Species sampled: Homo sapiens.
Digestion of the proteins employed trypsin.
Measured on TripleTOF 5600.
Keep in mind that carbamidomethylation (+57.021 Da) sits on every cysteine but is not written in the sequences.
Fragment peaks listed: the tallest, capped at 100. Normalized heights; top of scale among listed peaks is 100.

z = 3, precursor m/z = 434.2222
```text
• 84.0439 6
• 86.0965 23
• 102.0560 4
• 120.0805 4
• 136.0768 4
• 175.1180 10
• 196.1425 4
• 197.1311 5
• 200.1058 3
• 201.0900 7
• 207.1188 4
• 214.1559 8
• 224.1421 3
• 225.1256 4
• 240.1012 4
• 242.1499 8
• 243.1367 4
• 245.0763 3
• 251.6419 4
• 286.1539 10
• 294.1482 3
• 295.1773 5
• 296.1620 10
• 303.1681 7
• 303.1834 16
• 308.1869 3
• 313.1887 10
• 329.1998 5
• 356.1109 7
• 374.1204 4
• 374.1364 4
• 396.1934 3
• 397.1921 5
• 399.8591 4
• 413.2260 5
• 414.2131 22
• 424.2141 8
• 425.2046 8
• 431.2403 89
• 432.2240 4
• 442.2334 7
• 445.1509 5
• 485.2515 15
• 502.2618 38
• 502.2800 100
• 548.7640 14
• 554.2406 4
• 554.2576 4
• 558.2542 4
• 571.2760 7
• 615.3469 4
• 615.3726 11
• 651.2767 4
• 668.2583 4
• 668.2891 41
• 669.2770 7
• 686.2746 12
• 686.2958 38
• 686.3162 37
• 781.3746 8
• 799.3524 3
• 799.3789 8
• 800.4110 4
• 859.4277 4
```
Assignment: QLAEEDLAQQR
Conf.: 99%
Share of listed intensity explained: 72%
From protein: Plectin (PLEC, Q15149)
Measured neutral mass: 1299.645 Da
Order not fixed by the main ion series: Q1-L2
Peak labels:
y1 +R: 175.1180
y2 +Q: 303.1834
y3 +Q: 431.2403
y4 +A: 502.2800
y4^2: 251.6419
y5 +L: 615.3469
y5^2: 308.1869
y7 +ED: 859.4277
b2 +QL: 242.1499
b3 +A: 313.1887
b4 +E: 442.2334
b5 +E: 571.2760
b6 +D: 686.2958
b7 +L: 799.3789
y2-NH3: 286.1539
y3-H2O: 413.2260
y3-NH3: 414.2131
y4-NH3: 485.2515
b2-H2O: 224.1421
b2-NH3: 225.1256
b3-H2O: 295.1773
b3-NH3: 296.1620
b4-H2O: 424.2141
b4-NH3: 425.2046
b5-NH3: 554.2406
b6-H2O: 668.2891
b6-NH3: 669.2770
b7-H2O: 781.3746
a2: 214.1559
int. AQ: 200.1058
int. AE: 201.0900
int. ED: 245.0763
int. EED-H2O: 356.1109
int. EED: 374.1204
immonium E-H2O: 84.0439
immonium L/I: 86.0965
immonium E: 102.0560